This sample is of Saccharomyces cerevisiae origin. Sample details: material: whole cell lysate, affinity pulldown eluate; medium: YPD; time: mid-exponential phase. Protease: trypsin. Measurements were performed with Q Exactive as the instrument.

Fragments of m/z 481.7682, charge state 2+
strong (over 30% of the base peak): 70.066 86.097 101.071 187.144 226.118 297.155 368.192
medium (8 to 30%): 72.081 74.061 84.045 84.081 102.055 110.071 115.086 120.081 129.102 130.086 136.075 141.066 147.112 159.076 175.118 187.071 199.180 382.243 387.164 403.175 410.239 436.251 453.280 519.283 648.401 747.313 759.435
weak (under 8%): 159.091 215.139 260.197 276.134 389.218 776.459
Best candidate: GEQFQLIK
Reliability: 99%
PTMs: none; Molecular formula: C44H71N11O13; Precursor error: -1.5 ppm; Share of listed intensity explained: 44%; Backbone bonds with an ion: 4 of 7; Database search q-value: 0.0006; Protein match: Cullin-associated NEDD8-dissociated protein 1 homolog (LAG2, Q92325); Location: 525-532; Precursor neutral mass: 961.522 Da; Residues whose order the peaks leave open: G1-E2, F4-L6
Matched peaks: 84.045 (E-H2O immonium), 84.081 (K-NH3 immonium), 86.097 (L/I immonium), 101.071 (Q immonium), 102.055 (E immonium), 120.081 (F immonium), 129.102 (y1-H2O), 130.086 (y1-NH3), 147.112 (y1), 159.076 (a2), 187.071 (b2), 260.197 (y2), 389.218 (int(FQL)), 648.401 (y5), 759.435 (y6-NH3), 776.459 (y6)